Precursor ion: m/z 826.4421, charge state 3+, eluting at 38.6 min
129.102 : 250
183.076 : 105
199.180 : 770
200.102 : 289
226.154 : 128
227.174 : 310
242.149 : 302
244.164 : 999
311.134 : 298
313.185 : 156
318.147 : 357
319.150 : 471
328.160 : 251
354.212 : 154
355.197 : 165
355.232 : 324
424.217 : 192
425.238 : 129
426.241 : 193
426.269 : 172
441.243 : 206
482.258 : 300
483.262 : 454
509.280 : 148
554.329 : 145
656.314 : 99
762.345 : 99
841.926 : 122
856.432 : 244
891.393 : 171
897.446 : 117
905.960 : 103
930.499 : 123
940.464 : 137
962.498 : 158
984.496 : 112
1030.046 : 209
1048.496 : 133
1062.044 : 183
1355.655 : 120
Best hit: LLQAQLQAQKEELQSLM[Oxidation]HQPK (high, 99%)
Modifications: oxidation on M17 | Theoretical neutral mass: 2476.3108 Da | Mass error: -2.6 ppm | Bonds covered: 12 of 20 | Protein match: Pre-B-cell leukemia transcription factor-interacting protein 1 (PBXIP1, Q96AQ6) | Location: 284-304 | Taxon: Homo sapiens | Measured neutral mass: 2476.304 Da | Order taken from the database: A8-K10, E11-L13, S15-L16, H18-Q19, P20-K21
Matched peaks: 244.164 y(2), 509.280 y(4), 656.314 y(5), 856.432 y(7), 984.496 y(8), 1355.655 y(11), 841.926 y(14)^2, 905.960 y(15)^2, 962.498 y(16)^2, 1062.044 y(18)^2, 227.174 b(2), 355.232 b(3), 426.269 b(4), 554.329 b(5), 129.102 y(1)-H2O, 226.154 y(2)-H2O, 354.212 y(3)-H2O, 355.197 y(3)-NH3, 897.446 y(15)-NH3^2, 930.499 y(16)-CH4SO^2, 1030.046 y(18)-CH4SO^2, 199.180 a(2), 200.102 internal QA, 242.149 internal LQ, 313.185 internal LQA, 328.160 internal QAQ, 441.243 internal LQAQ

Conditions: The sample was obtained from Homo sapiens. Sample details: clinical group: histologically normal; time: fetal; material: testis; extract: basic reversed-phase peptide fractionation; method: basic reversed-phase fractionation, LTQ Orbitrap Elite; fraction: 17. For digestion, trypsin was used. For these spectra the fragmentation method was HCD.